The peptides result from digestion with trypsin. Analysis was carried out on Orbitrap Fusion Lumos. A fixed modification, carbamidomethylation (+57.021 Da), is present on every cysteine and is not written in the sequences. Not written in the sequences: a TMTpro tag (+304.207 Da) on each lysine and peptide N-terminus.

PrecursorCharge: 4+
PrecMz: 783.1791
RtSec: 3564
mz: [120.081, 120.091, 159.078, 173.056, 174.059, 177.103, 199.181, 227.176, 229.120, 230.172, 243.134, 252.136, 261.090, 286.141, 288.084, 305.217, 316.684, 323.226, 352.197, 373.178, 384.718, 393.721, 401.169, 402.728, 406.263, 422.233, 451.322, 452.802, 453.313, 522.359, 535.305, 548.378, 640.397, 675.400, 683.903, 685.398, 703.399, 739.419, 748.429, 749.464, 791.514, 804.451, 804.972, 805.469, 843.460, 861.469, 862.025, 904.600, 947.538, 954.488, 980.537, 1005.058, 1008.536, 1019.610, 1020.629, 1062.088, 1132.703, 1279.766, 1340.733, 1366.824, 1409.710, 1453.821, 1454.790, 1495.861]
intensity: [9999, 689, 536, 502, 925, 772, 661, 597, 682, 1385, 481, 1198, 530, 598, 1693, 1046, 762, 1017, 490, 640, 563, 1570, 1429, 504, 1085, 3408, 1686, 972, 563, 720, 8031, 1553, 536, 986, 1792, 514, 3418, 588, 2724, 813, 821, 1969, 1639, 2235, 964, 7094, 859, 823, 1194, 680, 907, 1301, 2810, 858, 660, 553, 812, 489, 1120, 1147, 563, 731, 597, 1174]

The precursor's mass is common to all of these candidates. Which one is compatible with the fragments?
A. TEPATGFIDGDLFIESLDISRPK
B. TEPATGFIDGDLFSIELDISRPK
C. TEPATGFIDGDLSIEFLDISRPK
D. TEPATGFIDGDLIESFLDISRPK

(D)
Matched b and y ions stand at 16 for A, 16 for B, 18 for C and 22 for D.

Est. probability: 0.90
Peaks accounted for:
120.081  imm. F
159.078  int. TG
173.056  int. DG
199.181  int. LI-CO
227.176  int. LI
229.120  int. ID
243.134  int. IE
286.141  int. IDG
288.084  int. DGD
305.217  tag ion
401.169  int. IDGD
406.263  b1
451.322  y1
452.802  y5++
535.305  b2
548.378  y2
640.397  y8++
675.400  y9-NH3++
683.903  y9++
685.398  b4-H2O
703.399  b4
739.419  y10-H2O++
748.429  y10++
791.514  y4
804.451  b5
804.972  y11++
805.469  y11++ isotope
843.460  b6-H2O
861.469  b6
904.600  y5
947.538  y14++
980.537  a7
1005.058  y15++
1008.536  b7
1019.610  y6
1132.703  y7
1279.766  y8
1366.824  y9
1495.861  y10